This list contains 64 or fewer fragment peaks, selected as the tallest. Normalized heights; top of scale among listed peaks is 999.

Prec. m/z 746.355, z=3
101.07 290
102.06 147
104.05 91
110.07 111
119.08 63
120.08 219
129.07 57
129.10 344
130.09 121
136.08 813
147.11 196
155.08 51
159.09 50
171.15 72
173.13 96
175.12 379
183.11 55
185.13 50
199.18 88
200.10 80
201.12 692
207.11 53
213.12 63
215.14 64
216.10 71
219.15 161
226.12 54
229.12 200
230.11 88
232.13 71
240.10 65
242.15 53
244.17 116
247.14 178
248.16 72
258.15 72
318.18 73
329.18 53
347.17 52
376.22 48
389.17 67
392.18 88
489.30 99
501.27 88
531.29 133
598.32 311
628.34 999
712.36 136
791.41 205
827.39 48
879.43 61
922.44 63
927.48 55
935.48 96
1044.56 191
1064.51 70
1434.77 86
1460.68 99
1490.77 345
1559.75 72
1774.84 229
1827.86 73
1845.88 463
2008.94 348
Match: no confident match
Observed mass: 2236.043 Da

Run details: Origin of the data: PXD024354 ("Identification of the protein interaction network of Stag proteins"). Source organism: Homo sapiens. The sample: strain: HCT116 RAD21-mAID-mClover OsTIR1; material: chromatin-bound protein immunoprecipitate. The protein sample was treated with trypsin for digestion. Note that the instrument was Q Exactive. Multiply charged fragments may be listed at their singly charged m/z, since the data were charge-deconvoluted.